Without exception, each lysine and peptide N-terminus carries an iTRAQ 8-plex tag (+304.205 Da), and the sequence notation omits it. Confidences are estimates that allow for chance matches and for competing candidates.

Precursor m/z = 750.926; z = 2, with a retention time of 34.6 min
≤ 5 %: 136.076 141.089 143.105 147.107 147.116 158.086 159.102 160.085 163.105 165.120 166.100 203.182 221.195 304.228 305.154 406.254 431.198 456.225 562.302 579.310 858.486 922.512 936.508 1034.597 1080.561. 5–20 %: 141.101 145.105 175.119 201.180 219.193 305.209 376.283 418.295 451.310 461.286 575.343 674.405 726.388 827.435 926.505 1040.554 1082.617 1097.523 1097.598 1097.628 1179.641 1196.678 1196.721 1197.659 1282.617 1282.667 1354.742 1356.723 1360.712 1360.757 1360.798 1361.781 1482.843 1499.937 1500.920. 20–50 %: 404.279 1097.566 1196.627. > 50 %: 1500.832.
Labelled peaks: y1 = 175.119, whole tag = 305.209, a1 = 376.283, b1 = 404.279, y5-17 = 562.302, b3 = 575.343, b4 = 674.405, y6 = 726.388, y7 = 827.435, y8 = 926.505, y9 = 1040.554, y10 = 1097.566, precursor = 1500.832
Assignment: VGNVTFLGSFR (near certain)
Modifications: only the fixed ones
Calculated monoisotopic mass: 1499.8403 Da
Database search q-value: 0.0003
Protein match: Glycerol-3-phosphate ABC transporter ATP-binding protein (TEU_03475, A0A097QSP4)
Species: Thermococcus eurythermalis

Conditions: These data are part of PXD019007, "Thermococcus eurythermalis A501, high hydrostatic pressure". The biological material was derived from Thermococcus eurythermalis. Sample details: strain: A501; material: cells; medium: Thermococcales rich medium; genome: CP008887-CP008888. Protease: trypsin. The experiment used TripleTOF 5600 as its mass spectrometer.